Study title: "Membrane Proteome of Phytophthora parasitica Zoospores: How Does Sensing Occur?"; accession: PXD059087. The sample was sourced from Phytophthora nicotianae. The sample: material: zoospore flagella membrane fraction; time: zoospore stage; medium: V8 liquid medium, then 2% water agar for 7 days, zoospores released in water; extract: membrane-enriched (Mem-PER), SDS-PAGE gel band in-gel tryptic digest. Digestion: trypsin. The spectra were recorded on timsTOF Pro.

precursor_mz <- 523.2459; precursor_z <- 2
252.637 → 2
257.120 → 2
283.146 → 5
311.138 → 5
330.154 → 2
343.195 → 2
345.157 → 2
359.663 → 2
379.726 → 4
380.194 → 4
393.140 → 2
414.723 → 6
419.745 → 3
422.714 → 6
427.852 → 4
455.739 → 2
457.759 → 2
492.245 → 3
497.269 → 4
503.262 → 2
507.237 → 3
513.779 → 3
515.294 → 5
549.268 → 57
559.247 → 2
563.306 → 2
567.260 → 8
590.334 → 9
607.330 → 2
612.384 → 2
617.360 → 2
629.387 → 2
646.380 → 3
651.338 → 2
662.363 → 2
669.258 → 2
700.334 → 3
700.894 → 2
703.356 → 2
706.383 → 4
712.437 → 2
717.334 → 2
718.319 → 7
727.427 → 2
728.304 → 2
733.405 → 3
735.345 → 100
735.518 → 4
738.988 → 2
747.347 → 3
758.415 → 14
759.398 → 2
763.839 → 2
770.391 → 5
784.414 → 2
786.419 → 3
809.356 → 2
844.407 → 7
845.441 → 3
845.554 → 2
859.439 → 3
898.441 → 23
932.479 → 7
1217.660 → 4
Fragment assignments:
* 492.25 = y4
* 549.27 = y5
* 735.35 = y6
* 311.14 = b2
* 717.33 = y6-H2O
* 718.32 = y6-NH3
* 359.66 = y6-NH3++
* 283.15 = a2
* 345.16 = int WGT
Possible peptides:
1) FYWGTSER (90%)
Modified residues: none; Monoisotopic mass: 1044.4665 Da; Precursor mass error: +10.3 ppm; Share of listed intensity explained: 47%; Backbone bonds with an ion: 3 of 7; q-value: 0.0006; Order taken from the database: F1-Y2, T5-R8